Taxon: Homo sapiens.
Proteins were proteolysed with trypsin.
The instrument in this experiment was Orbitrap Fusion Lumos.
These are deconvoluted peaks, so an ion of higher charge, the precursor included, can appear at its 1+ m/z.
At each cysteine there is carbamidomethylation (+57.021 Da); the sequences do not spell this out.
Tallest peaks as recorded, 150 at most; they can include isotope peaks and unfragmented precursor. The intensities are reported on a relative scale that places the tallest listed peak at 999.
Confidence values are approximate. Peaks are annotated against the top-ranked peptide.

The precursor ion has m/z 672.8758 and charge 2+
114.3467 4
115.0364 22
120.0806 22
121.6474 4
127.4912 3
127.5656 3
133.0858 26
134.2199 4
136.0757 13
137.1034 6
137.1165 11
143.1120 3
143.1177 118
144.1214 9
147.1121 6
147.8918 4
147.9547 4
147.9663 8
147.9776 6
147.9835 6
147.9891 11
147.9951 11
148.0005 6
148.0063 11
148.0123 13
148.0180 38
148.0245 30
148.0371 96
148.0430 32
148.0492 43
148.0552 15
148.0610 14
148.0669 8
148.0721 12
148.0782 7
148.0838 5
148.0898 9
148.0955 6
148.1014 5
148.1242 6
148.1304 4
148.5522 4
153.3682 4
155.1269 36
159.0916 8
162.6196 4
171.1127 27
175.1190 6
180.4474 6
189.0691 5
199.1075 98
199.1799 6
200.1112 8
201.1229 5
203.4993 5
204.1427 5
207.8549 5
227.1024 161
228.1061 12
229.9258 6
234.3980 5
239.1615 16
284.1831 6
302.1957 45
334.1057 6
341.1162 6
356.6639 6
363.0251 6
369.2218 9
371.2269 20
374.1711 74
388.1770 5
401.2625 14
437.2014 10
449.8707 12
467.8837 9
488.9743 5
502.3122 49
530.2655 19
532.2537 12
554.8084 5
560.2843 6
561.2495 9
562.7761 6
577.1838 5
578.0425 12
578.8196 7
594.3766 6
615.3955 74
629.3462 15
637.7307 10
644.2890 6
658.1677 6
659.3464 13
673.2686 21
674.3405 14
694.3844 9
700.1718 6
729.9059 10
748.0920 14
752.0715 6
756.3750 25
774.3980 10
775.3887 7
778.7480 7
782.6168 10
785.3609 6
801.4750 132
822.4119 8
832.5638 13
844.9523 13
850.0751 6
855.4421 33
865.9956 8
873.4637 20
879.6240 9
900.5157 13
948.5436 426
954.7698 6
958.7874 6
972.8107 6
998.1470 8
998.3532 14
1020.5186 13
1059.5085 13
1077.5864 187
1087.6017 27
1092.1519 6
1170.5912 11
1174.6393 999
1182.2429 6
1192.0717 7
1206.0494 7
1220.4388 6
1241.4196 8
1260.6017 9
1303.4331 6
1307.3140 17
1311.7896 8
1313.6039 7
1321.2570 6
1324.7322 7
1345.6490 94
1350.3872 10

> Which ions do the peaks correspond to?
- y1, 155.13
- y2, 302.20
- y3, 401.26
- y4, 502.31
- y5, 615.40
- y6, 801.48
- y7, 948.54
- y8, 1077.59
- y9, 1174.64
- b2, 171.11
- y1-H2O, 137.12
- y2-H2O, 284.18
- y9-H2O^2, 578.82
- a2, 143.12
- int(PE-CO), 199.11
- int(TV), 201.12
- int(PE), 227.10
- int(PEF), 374.17
- immonium F, 120.08
- immonium W, 159.09
- a2 isotope, 144.12
- int(PE-CO) isotope, 200.11
- int(PE) isotope, 228.11

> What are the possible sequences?
GIPEFWLTVFK[+8.0142]
Confidence: 0.99

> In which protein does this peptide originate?
Nucleosome assembly protein 1-like 1 (NAP1L1, P55209), residues 166 to 176.